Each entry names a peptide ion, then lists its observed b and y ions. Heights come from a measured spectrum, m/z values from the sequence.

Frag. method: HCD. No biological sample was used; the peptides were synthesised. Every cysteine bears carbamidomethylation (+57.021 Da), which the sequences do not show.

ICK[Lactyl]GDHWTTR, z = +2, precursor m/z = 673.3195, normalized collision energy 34
(175.119 294) = y1
(276.167 120) = y2
(350.680 47) = y5++
(377.214 290) = y3
(408.193 20) = y6++
(436.704 56) = y7++
(531.260 64) = b4
(536.762 363) = y8++
(563.294 352) = y4
(700.353 752) = y5
(815.379 168) = y6
(872.401 999) = y7
(1072.517 861) = y8

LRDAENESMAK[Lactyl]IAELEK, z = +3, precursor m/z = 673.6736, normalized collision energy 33
(147.113 276) = y1
(270.192 45) = b2
(276.155 239) = y2
(293.153 22) = b5++
(350.175 40) = b6++
(351.705 11) = y6++
(385.219 39) = b3
(389.239 329) = y3
(414.696 118) = b7++
(451.763 101) = y7++
(456.257 78) = b4
(458.212 82) = b8++
(487.282 50) = y8++
(518.282 347) = y4
(552.802 17) = y9++
(559.251 10) = b10++
(585.299 306) = b5
(589.319 999) = y5
(596.318 12) = y10++
(659.309 32) = b11++
(699.342 467) = b6
(702.403 993) = y6
(828.385 487) = b7
(902.519 633) = y7
(915.417 665) = b8
(973.556 770) = y8
(1046.457 215) = b9
(1104.597 233) = y9
(1117.494 418) = b10
(1191.629 159) = y10
(1317.610 195) = b11

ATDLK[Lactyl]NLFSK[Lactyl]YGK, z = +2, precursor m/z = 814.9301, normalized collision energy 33
(147.113 504) = y1
(173.092 254) = b2
(204.134 479) = y2
(288.119 801) = b3
(367.198 568) = y3
(401.203 207) = b4
(401.211 207) = y6++
(567.314 323) = y4
(654.346 579) = y5
(801.414 664) = y6
(828.446 279) = b7
(914.498 460) = y7
(1028.541 999) = y8
(1228.657 400) = y9

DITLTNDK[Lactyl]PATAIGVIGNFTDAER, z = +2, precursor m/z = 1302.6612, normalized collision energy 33
(175.119 158) = y1
(229.118 124) = b2
(304.162 39) = y2
(330.166 223) = b3
(375.199 322) = y3
(443.250 55) = b4
(490.226 63) = y4
(544.298 66) = b5
(591.273 91) = y5
(738.342 89) = y6
(773.368 43) = b7
(852.385 56) = y7
(909.406 463) = y8
(973.484 54) = b8
(1022.490 365) = y9
(1121.559 78) = y10
(1178.580 601) = y11
(1291.664 262) = y12
(1313.658 18) = b12
(1362.701 192) = y13
(1463.749 157) = y14
(1534.786 47) = y15
(1631.839 999) = y16
(1831.955 106) = y17
(1946.982 36) = y18

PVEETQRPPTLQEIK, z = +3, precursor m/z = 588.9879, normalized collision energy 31
(147.113 455) = y1
(197.128 438) = b2
(260.197 250) = y2
(326.171 45) = b3
(389.239 37) = y3
(420.714 47) = b7++
(455.214 13) = b4
(517.298 56) = y4
(517.767 13) = b9++
(541.322 19) = y9++
(556.261 44) = b5
(568.291 23) = b10++
(605.351 63) = y10++
(630.382 38) = y5
(655.875 146) = y11++
(684.320 9) = b6
(688.862 23) = b12++
(720.396 150) = y12++
(731.430 17) = y6
(753.383 53) = b13++
(784.918 999) = y13++
(809.925 6) = b14++
(834.452 508) = y14++
(840.421 23) = b7
(925.535 73) = y8
(1034.526 9) = b9
(1081.636 7) = y9

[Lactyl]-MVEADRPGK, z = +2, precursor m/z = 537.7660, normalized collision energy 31
(147.113 164) = y1
(204.069 345) = b1
(204.134 20) = y2
(301.187 109) = y3
(303.137 342) = b2
(322.180 8) = y6++
(386.701 88) = y7++
(432.180 123) = b3
(436.235 290) = y8++
(457.288 108) = y4
(503.217 4) = b4
(572.315 225) = y5
(618.244 6) = b5
(643.352 621) = y6
(772.395 999) = y7
(774.345 148) = b6
(871.463 290) = y8
(928.419 17) = b8

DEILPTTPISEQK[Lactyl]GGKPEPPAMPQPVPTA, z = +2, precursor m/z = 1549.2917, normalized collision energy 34
(191.103 95) = y2
(245.077 721) = b2
(288.155 999) = y3
(358.161 713) = b3
(471.245 144) = b4
(484.277 315) = y5
(568.298 41) = b5
(669.345 30) = b6
(709.388 249) = y7
(770.393 52) = b7
(840.428 92) = y8
(1105.571 373) = y11
(1324.663 31) = b12
(1331.666 83) = y13
(1573.804 40) = y16

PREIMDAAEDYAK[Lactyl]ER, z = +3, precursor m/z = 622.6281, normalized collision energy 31
(175.119 470) = y1
(252.642 29) = y3++
(254.161 68) = b2
(288.161 76) = y4++
(304.162 316) = y2
(314.168 26) = b5++
(369.693 79) = y5++
(371.681 333) = b6++
(383.204 103) = b3
(407.200 226) = b7++
(442.718 126) = b8++
(491.727 29) = y7++
(496.288 102) = b4
(504.278 717) = y3
(564.753 277) = b10++
(575.315 999) = y4
(627.328 191) = b5
(738.378 612) = y5
(742.340 629) = y12++
(742.355 629) = b6
(781.861 26) = b13++
(813.392 732) = b7
(853.405 616) = y6
(884.429 631) = b8
(982.448 424) = y7
(1013.472 155) = b9
(1053.485 39) = y8
(1124.522 16) = y9
(1128.499 153) = b10
(1362.599 24) = b12

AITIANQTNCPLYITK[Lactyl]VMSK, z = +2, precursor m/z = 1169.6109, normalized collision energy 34
(147.113 150) = y1
(185.128 499) = b2
(234.145 416) = y2
(286.176 999) = b3
(365.185 682) = y3
(399.260 169) = b4
(464.254 451) = y4
(470.297 82) = b5
(664.370 368) = y5
(712.399 81) = b7
(765.417 731) = y6
(878.502 440) = y7
(1041.565 359) = y8
(1251.702 693) = y10